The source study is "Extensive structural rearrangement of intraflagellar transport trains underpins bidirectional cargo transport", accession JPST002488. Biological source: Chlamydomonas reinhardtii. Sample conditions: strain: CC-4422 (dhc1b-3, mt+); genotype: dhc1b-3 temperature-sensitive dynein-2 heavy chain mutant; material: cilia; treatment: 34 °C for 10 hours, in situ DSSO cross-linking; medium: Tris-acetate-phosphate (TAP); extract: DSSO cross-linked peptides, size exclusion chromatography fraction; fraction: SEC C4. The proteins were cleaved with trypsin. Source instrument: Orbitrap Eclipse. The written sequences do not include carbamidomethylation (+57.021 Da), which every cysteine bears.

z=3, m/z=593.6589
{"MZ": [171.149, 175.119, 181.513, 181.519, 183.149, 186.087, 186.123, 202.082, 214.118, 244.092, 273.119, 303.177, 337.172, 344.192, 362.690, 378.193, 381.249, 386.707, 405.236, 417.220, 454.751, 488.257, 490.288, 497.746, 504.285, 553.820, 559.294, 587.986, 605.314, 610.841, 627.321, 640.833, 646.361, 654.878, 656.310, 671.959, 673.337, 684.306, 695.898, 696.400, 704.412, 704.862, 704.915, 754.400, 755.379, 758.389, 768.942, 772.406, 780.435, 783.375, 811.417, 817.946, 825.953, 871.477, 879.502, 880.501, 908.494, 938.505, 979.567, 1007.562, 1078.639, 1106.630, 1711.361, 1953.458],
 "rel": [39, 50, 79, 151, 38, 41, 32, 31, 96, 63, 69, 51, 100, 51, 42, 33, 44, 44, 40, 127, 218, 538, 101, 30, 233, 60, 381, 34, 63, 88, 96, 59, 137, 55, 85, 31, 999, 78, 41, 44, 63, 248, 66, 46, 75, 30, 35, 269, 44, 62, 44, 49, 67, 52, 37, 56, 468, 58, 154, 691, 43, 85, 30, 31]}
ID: GADQVRPIAVVNAANQR
Assignment confidence: 99%
Alternatives: nothing close
Mods: none | Chemical formula: C74H127N27O24 | Mass error: +0.1 ppm | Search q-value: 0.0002
Peak assignments:
673.337 → y6
1007.562 → b10
488.257 → y4
908.494 → b9
559.294 → y5
772.406 → y7
504.285 → b10 2+
454.751 → b9 2+
979.567 → a10
646.361 → b13 2+
417.220 → y3
337.172 → y6 2+
214.118 → internal-VN
627.321 → b6
610.841 → b12 2+
656.310 → y6-NH3
1106.630 → b11
755.379 → y7-NH3
825.953 → y15 2+
704.915 → y13 2+ iso1
704.412 → y13 2+
244.092 → b3
553.820 → b11 2+
880.501 → a9
654.878 → y12 2+
871.477 → y8
303.177 → y2
175.119 → y1
696.400 → y13-NH3 2+ iso1
386.707 → y7 2+
381.249 → internal-PIAV
1078.639 → a11
362.690 → b7 2+
186.087 → internal-NA
695.898 → y13-NH3 2+
587.986 → parent-NH3 3+
378.193 → y7-NH3 2+
186.123 → internal-VN-CO